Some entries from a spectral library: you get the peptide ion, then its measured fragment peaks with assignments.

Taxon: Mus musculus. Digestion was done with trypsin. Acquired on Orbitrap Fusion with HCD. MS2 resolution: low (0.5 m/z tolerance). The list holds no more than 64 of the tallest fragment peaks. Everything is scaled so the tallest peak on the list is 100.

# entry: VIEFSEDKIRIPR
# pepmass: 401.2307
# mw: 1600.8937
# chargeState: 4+
          m/z (Th) relative abundance         assignment
            120.24                 18              imm F
            161.13                  9
            175.18                  7                 y1
            185.26                 43                 a2
            186.22                 10
            189.13                  7
            207.17                 11
            215.22                 21
            231.18                 32
            233.25                  9
            243.18                 14
            249.18                 18
            327.76                  6              y5 2+
            354.09                  5
            372.10                 17              y9 3+
            383.46                  5
            391.98                 50              y6 2+
            392.97                  6
            421.15                 11             y10 3+
            449.31                 24              y7 2+
            450.01                 19
            452.43                 11
            458.18                 76
            506.69                  7
            514.01                 31              y8 2+
            548.56                 19          y9-H2O 2+
            549.46                  7
            557.34                 90              y9 2+
            558.12                 64
            622.09                 10         y10-H2O 2+
            631.08                100             y10 2+
            632.01                 24
            686.57                 14         y11-H2O 2+
            695.31                 26             y11 2+
            695.98                 35
            700.56                  2
            733.51                  1
            737.24                  1
            751.34                  8
            752.35                 14             y12 2+
            753.36                  5
            864.38                  3
            865.39                  7
            866.37                  3
            957.57                  1
Posterior probability: 99%

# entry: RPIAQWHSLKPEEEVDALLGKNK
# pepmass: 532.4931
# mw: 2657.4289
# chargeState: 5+
          m/z (Th) relative abundance         assignment
            129.23                 26       a1 or y1-H2O
            136.16                 16
            157.19                 14
            159.14                 19              imm W
            173.25                 17
            199.23                 15
            211.23                  7
            221.22                 10
            227.23                 14
            261.25                 21                 y2
            280.37                 32              y5 2+
            286.25                  9
            310.30                  5
            327.30                  6
            336.93                 10              y6 2+
            356.35                  5
            372.40                  9    y7 2+ or y3-NH3
            376.30                  8
            431.38                 18
            446.34                 73                 y4
            447.34                 20         y4 isotope
            459.90                 14
            465.82                 17
            488.93                 11              b8 2+
            524.40                 27
            529.56                 30
            559.41                 61                 y5
            568.31                 36             b14 3+
            595.68                 23
            601.36                 53             b15 3+
            633.61                 55
            639.44                 91             b16 3+
            640.08                 60
            653.34                 39
            663.31                100             b17 3+
            700.61                 11
            701.52                  9
            702.34                  9
            722.46                 10             b12 2+
            752.48                 14                 b6
            780.38                 19
            816.56                  7
            821.47                  9
            831.41                 22
            832.42                  9
            851.53                  9             b14 2+
            893.33                 16
            901.04                  6             b15 2+
            944.69                 16
            945.56                  9
            958.71                 13             b16 2+
            994.13                 37             b17 2+
            995.06                 12
           1027.70                  2
           1047.61                  3
           1051.26                  2
           1089.59                  3                 b9
           1095.53                  2
           1098.51                  2
           1106.47                  1
           1217.61                  2                b10
Posterior probability: 99%

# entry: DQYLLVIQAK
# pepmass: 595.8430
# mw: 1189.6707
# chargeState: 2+
          m/z (Th) relative abundance         assignment
            129.27                  9
            133.24                 30
            136.26                 10              imm Y
            143.26                 19
            171.26                 19
            186.23                 19
            226.20                 11             b2-H2O
            227.21                 20             b2-NH3
            244.20                100                 b2
            245.18                 10
            249.21                 17
            285.21                 26
            310.28                  9
            346.29                 16                 y3
            355.21                 12
            356.24                 18
            357.16                 23
            390.26                 11             b3-NH3
            407.21                 38                 b3
            408.22                  8         b3 isotope
            428.30                 11
            459.36                 29                 y4
            460.35                  7         y4 isotope
            494.35                  9
            503.31                  6             b4-NH3
            520.27                 12                 b4
            558.41                 35                 y5
            559.41                 10         y5 isotope
            561.33                  7
            578.51                  7
            607.43                  8
            633.36                  6                 b5
            671.49                 61                 y6
            672.47                 24         y6 isotope
            674.39                  8
            675.47                  7
            713.47                 10
            720.54                 12
            721.53                 12
            784.57                 43                 y7
            785.58                 19         y7 isotope
            787.48                  8
            801.49                  3
            807.51                 44
            808.49                 22
            860.39                  3
            868.61                  5
            877.05                  4
            906.57                 12
            907.55                  6
            912.59                  3
            947.56                 55                 y8
            948.53                 31         y8 isotope
            949.34                  3
           1003.60                  3
           1020.60                 21
           1021.58                 15
           1074.62                  3
           1091.63                  8
           1092.62                  7
           1102.64                  2
           1103.59                  1
Posterior probability: 99%